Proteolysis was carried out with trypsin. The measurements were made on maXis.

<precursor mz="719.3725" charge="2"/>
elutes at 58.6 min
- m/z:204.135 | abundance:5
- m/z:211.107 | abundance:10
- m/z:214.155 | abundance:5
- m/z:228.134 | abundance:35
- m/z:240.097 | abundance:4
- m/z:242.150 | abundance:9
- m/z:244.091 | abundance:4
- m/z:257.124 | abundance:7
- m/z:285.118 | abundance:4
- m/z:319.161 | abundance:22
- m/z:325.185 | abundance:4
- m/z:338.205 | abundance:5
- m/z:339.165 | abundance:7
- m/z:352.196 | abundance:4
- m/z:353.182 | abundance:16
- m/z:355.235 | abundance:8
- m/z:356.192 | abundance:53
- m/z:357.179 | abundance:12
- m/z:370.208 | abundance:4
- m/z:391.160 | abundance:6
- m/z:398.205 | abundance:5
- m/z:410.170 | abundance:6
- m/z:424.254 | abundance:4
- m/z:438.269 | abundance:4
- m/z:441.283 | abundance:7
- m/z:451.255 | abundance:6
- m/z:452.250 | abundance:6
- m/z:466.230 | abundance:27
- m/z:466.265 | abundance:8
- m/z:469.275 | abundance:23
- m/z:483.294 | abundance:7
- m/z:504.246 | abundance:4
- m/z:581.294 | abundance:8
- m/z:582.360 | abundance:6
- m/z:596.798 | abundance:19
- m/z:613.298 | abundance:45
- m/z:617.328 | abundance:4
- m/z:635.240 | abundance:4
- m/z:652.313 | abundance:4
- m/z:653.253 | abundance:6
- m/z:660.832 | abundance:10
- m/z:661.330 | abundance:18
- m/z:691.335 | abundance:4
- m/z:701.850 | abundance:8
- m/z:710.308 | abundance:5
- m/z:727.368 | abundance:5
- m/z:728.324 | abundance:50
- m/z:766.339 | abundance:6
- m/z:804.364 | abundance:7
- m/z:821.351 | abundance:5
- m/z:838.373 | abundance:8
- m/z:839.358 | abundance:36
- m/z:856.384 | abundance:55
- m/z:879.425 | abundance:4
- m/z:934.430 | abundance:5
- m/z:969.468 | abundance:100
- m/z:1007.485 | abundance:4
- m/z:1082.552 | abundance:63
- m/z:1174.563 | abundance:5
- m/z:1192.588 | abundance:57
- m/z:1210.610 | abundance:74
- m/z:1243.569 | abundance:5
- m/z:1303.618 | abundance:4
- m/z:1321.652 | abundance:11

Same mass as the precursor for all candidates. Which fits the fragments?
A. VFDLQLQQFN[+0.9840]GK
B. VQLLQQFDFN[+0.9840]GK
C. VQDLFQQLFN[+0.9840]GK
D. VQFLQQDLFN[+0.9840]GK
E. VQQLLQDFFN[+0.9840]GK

E, which is VQQLLQDFFN[+0.9840]GK. Totals of matched b and y ions: 3 for A, 8 for B, 5 for C, 5 for D and 13 for E.

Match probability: 99%
Fragment annotation: y8 at 969.47, y10 at 1210.61, y9 at 1082.55, y10-H2O at 1192.59, y7 at 856.38, b3 at 356.19, y6 at 728.32, y5 at 613.30, y7-NH3 at 839.36, b2 at 228.13, y4 at 466.23, b4 at 469.28, y3 at 319.16, y10-H2O++ at 596.80, y11-NH3++ at 661.33, internal LQD at 357.18, y11-NH3 at 1321.65, b2-NH3 at 211.11, y11-H2O++ at 660.83, internal QL at 242.15, internal QLL at 355.24, y7-H2O at 838.37, internal QQ at 257.12, a4 at 441.28, internal QQLL at 483.29, b3-NH3 at 339.17, b4-NH3 at 452.25, internal QDF at 391.16, b5 at 582.36, internal DFF at 410.17, y2 at 204.14, internal QL-CO at 214.16, y6-H2O at 710.31, internal QQL at 370.21, internal QD at 244.09, internal LQDF at 504.25